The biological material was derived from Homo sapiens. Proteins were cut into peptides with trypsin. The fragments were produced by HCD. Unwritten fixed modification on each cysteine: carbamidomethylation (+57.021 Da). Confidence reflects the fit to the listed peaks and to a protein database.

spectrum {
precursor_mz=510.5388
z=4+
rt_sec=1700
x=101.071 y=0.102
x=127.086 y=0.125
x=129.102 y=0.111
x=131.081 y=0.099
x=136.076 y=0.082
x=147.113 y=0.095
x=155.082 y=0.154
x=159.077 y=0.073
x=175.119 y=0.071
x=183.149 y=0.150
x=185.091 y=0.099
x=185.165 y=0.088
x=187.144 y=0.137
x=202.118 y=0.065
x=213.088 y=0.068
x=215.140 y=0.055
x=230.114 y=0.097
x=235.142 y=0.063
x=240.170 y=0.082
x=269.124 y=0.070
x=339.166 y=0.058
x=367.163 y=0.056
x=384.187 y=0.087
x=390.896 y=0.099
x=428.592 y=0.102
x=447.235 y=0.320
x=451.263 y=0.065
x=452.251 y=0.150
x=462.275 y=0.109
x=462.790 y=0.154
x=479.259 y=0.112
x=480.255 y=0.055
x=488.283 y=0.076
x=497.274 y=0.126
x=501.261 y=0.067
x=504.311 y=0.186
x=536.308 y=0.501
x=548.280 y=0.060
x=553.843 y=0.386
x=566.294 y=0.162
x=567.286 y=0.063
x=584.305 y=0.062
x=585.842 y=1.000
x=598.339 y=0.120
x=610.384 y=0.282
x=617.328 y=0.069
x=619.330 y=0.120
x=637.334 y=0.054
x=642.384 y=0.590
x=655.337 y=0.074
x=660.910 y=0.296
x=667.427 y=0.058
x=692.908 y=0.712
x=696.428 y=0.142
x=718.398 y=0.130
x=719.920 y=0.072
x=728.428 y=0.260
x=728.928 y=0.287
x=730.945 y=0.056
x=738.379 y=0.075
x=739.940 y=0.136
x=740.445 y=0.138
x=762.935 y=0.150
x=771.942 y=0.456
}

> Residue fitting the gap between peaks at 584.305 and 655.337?
They sit 71.032 apart, and that matches alanine (A) (residue mass 71.037).

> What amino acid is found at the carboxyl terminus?
Arginine, written R.

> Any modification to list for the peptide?
Affirmative: oxidation on M11.

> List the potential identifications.
QTGPISATLVM(ox)TRPIKGPR
Estimated probability: 99%

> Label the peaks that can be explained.
y10^2 at 585.842, y12^2 at 692.908, y11^2 at 642.384, y9^2 at 536.308, y14^2 at 771.942, y10-CH4SO^2 at 553.843, y12-CH4SO^2 at 660.910, y13^2 iso1 at 728.928, y11-CH4SO^2 at 610.384, y13^2 at 728.428, y9-CH4SO^2 at 504.311, b6-H2O at 566.294, y8^2 at 462.790, internal GP at 155.082, y14-H2O^2 at 762.935, y13-CH4SO^2 at 696.428, y14-CH4SO^2 iso1 at 740.445, internal TL-CO at 187.144, y14-CH4SO^2 at 739.940, b5 at 497.274, internal GP-CO at 127.086, b5-H2O at 479.259, y12^3 at 462.275, a1 at 101.071, y11^3 at 428.592, internal TG-CO at 131.081, y10^3 at 390.896, b2 at 230.114, b4 at 384.187, b8-H2O at 738.379, b7 at 655.337, internal TG at 159.077, y13-NH3^2 at 719.920, y1 at 175.119, b3-H2O at 269.124, b2-NH3 at 213.088, a2 at 202.118, b6 at 584.305, y6 at 667.427, b4-NH3 at 367.163, internal TL at 215.140, b7-H2O at 637.334

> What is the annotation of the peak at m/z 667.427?
The peak at m/z 667.427 is assigned to y6, which represents the last 6 residues (PIKGPR), charge 1+.